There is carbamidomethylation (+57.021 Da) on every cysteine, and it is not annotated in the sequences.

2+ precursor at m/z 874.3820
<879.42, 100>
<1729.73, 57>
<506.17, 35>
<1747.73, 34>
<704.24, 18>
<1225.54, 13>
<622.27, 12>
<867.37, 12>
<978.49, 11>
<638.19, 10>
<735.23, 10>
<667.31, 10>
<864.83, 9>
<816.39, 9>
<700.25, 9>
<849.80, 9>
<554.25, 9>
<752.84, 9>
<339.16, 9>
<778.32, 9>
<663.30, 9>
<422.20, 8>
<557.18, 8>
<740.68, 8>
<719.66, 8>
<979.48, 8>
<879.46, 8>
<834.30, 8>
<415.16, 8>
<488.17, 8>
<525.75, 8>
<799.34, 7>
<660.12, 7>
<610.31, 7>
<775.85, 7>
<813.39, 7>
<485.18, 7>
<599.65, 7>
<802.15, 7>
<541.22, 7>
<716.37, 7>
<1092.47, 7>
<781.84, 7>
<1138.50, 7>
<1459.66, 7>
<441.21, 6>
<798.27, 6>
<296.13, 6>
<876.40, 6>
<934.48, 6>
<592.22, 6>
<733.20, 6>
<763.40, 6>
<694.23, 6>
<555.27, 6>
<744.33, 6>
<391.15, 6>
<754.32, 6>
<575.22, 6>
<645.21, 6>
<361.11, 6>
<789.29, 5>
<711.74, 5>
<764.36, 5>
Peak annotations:
506.17 b4-NH3
554.25 y4
592.22 b5-H2O
764.36 y6-H2O
879.42 y7
978.49 y8
1138.50 y9
1225.54 y10
1459.66 y12
1747.73 p
Rank 1: QCFSSCVPDLSEYR
Probability correct: 0.90
Formula: C73H110N20O26S2
Calculated mass: 1746.7342 Da
Error: +8.7 ppm
Intensity explained: 33%
Bond coverage: 6 of 13
Measured neutral mass: 1746.749 Da
Residues whose order the peaks leave open: Q1-C2, F3-S4, P8-L10, S11-R14

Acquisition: The study characterises the proteome of rainbow trout coelomic fluid and looks for proteins that explain why salmonid eggs stay viable after ovulation. Coelomic fluid from three salmonid species was compared with ovarian fluid from non-salmonid fishes. Rainbow trout coelomic fluid was also fractionated by gel filtration and anion exchange, and the fractions that preserved egg viability were analysed. Digest: trypsin. Note that the instrument was timsTOF Pro.